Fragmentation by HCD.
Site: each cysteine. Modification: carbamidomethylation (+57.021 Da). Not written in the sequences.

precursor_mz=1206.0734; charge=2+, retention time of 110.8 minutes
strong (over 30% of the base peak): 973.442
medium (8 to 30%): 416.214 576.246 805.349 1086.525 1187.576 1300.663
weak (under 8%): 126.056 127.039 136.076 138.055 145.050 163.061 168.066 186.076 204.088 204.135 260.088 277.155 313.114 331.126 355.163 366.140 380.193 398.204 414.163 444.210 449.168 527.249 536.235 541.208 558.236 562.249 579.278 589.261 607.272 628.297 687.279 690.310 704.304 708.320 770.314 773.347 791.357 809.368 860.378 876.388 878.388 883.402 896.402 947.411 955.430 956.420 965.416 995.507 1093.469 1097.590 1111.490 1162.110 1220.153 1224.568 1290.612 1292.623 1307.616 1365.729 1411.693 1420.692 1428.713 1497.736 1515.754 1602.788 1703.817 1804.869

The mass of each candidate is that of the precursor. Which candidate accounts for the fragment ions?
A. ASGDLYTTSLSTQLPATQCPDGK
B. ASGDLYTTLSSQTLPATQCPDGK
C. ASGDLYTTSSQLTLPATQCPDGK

C, sequence ASGDLYTTSSQLTLPATQCPDGK. Matched b and y ions: 18 for A, 18 for B and 23 for C.

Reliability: 99%
Labelled peaks:
Y immonium	136.076
y2	204.135
internal-SGD	260.088
internal-LY	277.155
b4-H2O	313.114
b4	331.126
y4-H2O	398.204
y4	416.214
b5	444.210
y5-H2O	558.236
y5	576.246
a6	579.278
b6-H2O	589.261
b6	607.272
y6-NH3	687.279
b7-H2O	690.310
y6	704.304
b7	708.320
b8-H2O	791.357
y7	805.349
b8	809.368
y8	876.388
b9-H2O	878.388
b9	896.402
y9-H2O	955.430
y9-NH3	956.420
b10-H2O	965.416
y9	973.442
y10	1086.525
b11-H2O	1093.469
b11	1111.490
y11	1187.576
b12	1224.568
y12	1300.663
b13-H2O	1307.616
y13-NH3	1411.693
b14-H2O	1420.692
y13	1428.713
y14-H2O	1497.736
y14	1515.754
y15	1602.788
y16	1703.817
y17	1804.869